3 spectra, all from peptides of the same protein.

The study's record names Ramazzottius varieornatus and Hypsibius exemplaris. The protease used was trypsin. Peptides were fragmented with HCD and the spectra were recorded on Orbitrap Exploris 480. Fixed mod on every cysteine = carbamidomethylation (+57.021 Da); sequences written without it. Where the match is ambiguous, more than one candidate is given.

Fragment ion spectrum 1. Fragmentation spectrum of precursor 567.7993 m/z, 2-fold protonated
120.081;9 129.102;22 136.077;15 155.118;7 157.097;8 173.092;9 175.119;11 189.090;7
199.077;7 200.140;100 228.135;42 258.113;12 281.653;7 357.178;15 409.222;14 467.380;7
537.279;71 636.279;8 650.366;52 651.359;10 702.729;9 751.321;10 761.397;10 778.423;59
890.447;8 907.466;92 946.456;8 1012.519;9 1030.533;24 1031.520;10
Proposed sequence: NLEQLGASFR
Match confidence: 99%
Close rivals: none found
Assignments:
- 120.081: imm F
- 175.119: y1
- 200.140: a2
- 228.135: b2
- 357.178: b3
- 409.222: y3
- 537.279: y5
- 650.366: y6
- 761.397: y7-NH3
- 778.423: y7
- 890.447: y8-NH3
- 907.466: y8

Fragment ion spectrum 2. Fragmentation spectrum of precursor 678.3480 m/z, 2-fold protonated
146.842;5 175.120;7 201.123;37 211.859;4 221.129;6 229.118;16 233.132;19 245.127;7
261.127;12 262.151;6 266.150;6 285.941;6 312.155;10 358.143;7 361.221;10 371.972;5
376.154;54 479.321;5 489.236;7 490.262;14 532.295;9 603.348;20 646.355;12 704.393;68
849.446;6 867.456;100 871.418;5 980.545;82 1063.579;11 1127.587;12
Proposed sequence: DLM(+15.99)LYTLEVSR
Match confidence: 99%
Close rivals: none found
Assignments:
- 175.120: y1
- 201.123: a2
- 229.118: b2
- 233.132: internal LM(+15.99)-CO
- 245.127: y2-NH3
- 261.127: internal LM(+15.99)
- 262.151: y2
- 312.155: b3-CH4SO
- 358.143: b3-H2O
- 361.221: y3
- 376.154: b3
- 489.236: b4
- 490.262: y4
- 603.348: y5
- 704.393: y6
- 849.446: y7-H2O
- 867.456: y7
- 980.545: y8
- 1063.579: y9-CH4SO
- 1127.587: y9

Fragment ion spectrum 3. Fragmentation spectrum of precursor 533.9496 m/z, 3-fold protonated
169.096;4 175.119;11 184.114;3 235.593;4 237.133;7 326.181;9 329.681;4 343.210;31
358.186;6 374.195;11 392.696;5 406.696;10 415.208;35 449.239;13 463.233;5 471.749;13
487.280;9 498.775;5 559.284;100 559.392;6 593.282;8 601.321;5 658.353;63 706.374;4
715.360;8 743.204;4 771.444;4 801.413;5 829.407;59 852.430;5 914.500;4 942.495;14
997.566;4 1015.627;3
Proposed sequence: VHHINGGNIVSEPAR
Match confidence: 99%
Close rivals: none found
Assignments:
- 169.096: internal PA
- 175.119: y1
- 237.133: b2
- 326.181: y3-NH3
- 343.210: y3
- 358.186: b7++
- 374.195: b3
- 406.696: b8-NH3++
- 415.208: b8++
- 463.233: b9-NH3++
- 471.749: b9++
- 487.280: b4
- 559.284: y5
- 601.321: b5
- 715.360: b7
- 771.444: y7
- 801.413: a8
- 829.407: b8
- 914.500: a9
- 942.495: b9

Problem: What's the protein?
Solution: Peptidase M16 N-terminal domain-containing protein (RvY_13444-1, A0A1D1VMU6, Ramazzottius varieornatus).

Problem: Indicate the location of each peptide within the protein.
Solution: NLEQLGASFR (124-133), DLMLYTLEVSR (139-149), VHHINGGNIVSEPAR (287-301).

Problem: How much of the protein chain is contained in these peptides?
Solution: 36 of 501 residues, which is 7%.